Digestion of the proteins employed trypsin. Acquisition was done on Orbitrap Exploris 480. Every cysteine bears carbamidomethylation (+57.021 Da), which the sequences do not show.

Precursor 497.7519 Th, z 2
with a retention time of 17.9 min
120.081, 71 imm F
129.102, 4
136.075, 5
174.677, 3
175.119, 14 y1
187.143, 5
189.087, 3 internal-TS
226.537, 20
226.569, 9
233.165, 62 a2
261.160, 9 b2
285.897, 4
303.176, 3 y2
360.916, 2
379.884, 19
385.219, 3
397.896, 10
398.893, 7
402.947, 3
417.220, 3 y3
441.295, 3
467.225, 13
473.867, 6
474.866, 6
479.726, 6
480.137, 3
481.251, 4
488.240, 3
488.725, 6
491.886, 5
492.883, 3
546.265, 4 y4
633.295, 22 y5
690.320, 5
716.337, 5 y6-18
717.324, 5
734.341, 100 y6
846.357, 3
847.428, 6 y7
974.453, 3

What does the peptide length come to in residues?
Number of residues: 8.

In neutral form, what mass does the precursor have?
Result 993.489 Da; calc: (m/z − 1.00728) × 2.

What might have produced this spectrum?
FITSENQR
Confidence: firm
Alternatives: none found

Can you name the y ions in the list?
y1, y2, y3, y4, y5, y6 and y7.

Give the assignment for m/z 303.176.
Ion: y2. m/z: 303.176. Corresponds to the last 2 residues (QR), charge 1+.